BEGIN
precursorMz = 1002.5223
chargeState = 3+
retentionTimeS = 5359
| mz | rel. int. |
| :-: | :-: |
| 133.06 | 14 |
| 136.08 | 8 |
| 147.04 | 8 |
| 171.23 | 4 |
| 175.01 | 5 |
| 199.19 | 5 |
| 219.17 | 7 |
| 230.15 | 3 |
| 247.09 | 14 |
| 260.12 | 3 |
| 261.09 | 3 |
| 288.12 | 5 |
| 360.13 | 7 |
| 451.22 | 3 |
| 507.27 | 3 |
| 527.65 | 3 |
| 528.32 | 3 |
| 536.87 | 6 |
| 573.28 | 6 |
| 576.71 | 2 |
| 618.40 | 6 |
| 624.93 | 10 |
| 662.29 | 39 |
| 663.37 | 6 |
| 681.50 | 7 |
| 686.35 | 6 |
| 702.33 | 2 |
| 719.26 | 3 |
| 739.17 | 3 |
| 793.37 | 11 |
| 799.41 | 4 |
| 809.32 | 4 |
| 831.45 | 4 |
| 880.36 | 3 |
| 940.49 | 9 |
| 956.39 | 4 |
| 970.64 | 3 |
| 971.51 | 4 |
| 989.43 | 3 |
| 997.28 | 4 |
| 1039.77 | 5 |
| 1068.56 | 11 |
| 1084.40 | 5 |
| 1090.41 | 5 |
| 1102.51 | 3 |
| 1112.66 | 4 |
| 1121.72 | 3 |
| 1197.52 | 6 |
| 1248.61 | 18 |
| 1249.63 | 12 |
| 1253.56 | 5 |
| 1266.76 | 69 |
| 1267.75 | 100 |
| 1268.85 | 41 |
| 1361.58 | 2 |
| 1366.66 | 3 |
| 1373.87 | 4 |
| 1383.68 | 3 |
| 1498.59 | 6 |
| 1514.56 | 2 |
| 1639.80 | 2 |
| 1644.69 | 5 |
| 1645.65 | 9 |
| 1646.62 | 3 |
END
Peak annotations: 147.04 [y1+] | 260.12 [y2+] | 1248.61 [y10+] | 624.93 [y10++] | 1361.58 [y11+] | 681.50 [y11++] | 739.17 [y12++] | 1639.80 [y13+] | 831.45 [b7+] | 989.43 [b9+] | 1090.41 [b10+] | 1253.56 [b11+] | 1366.66 [b12+] | 1644.69 [b14+] | 1373.87 [b23++] | 971.51 [b9-H2O+] | 136.08 [imm Y] | 1249.63 [y10+ isotope]
Shortlist:
  RFQAQSLGTTYIYDIPEMFRQSLIK (secure)
PTMs: none | Calculated monoisotopic mass: 3004.5481 Da | Error: -1.0 ppm | Intensity explained: 19% | Bond coverage: 10 of 24 | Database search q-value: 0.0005 | Source protein: Acetyl-CoA carboxylase 1 (Acaca, Q5SWU9) | Residues: 1586-1610 | Observed mass: 3004.545 Da

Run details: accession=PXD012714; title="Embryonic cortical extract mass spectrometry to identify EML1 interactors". Species sampled: Mus musculus. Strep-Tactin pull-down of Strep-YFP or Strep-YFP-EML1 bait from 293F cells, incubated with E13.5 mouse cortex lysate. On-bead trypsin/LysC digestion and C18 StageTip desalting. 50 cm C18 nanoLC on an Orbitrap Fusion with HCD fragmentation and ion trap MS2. Sample details: strain: Swiss; material: embryonic cerebral cortex lysate; time: embryonic day 13.5; extract: Strep-Tactin pull-down, on-bead tryptic digest. The protein sample was treated with trypsin for digestion. MS2 spectra: HCD, acquired on Orbitrap Fusion. Fragment tolerance: 0.5 m/z.